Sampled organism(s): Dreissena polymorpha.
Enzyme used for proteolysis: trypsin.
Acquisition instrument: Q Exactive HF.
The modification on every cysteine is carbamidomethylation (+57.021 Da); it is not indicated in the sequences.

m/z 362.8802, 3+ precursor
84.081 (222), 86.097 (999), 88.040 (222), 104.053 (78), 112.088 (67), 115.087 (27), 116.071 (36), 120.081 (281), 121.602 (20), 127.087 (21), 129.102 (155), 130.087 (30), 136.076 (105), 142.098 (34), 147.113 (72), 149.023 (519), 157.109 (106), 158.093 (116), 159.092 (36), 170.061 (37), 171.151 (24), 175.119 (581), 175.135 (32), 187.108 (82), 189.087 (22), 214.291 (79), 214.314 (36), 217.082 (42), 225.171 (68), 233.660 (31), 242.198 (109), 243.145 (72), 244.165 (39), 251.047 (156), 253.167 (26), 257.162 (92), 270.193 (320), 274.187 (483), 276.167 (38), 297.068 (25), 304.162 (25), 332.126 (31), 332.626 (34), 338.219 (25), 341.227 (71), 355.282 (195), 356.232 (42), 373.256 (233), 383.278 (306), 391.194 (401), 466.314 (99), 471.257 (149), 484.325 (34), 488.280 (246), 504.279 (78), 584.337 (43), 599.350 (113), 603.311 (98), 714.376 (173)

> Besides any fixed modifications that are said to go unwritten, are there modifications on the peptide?
No modification to report.

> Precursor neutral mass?
Multiplying (m/z − 1.00728) by 3 gives a neutral mass of 1085.619 Da.

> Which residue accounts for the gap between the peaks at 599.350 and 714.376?
The two peaks differ by 115.026; this matches aspartate (D), residue mass 115.027.

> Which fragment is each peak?
175.119,y1
274.187,y2
373.256,y3
488.280,y4
603.311,y5
270.193,b2
383.278,b3
484.325,b4
599.350,b5
714.376,b6
157.109,y1-H2O
158.093,y1-NH3
257.162,y2-NH3
356.232,y3-NH3
471.257,y4-NH3
253.167,b2-NH3
127.087,b2-NH3^2
466.314,b4-H2O
233.660,b4-H2O^2
242.198,a2
355.282,a3
189.087,int TD-CO
217.082,int TD
86.097,L/I immonium
88.040,D immonium
112.088,R-NH3 immonium

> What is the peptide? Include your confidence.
{"RLLTDDVVR": "near certain"}

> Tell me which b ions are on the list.
b2, b3, b4, b5 and b6.

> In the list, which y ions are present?
y1, y2, y3, y4 and y5.

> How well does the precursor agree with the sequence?
Expected m/z 362.8804; deviation -0.5 ppm.

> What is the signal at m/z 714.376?
The ion b6 gives the peak at m/z 714.376; it corresponds to the first 6 residues (RLLTDD), charge 1+.